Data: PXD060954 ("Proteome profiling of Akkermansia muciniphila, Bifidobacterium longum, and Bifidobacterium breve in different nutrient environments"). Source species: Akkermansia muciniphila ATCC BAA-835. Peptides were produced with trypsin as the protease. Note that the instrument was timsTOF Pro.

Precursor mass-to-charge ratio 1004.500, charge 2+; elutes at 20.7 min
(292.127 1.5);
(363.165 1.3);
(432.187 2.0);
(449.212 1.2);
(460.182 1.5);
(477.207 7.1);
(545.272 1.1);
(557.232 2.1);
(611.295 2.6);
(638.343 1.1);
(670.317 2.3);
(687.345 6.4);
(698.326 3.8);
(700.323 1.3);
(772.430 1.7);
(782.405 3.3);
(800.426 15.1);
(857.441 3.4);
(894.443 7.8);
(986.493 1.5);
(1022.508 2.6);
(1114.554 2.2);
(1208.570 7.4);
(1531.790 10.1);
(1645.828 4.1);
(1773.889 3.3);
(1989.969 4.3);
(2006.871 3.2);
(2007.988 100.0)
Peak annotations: 2007.99 precursor; 800.43 b8; 1531.79 y14; 894.44 y8; 1208.57 y11; 477.21 b5; 687.35 b7; 1645.83 y15; 698.33 y6; 857.44 b9; 1773.89 y17; 1022.51 y9; 611.30 y5; 670.32 b7-NH3; 1114.55 b11; 557.23 b6-NH3; 772.43 a8; 986.49 b10; 292.13 b3; 460.18 b5-NH3; 363.17 b4; 449.21 a5
Shortlist:
1. AYGANPLIGEQPVSGFMTR	99%
Chemical formula: C89H138N24O27S
Calculated monoisotopic mass: 2006.9884 Da
Bonds covered: 11 of 18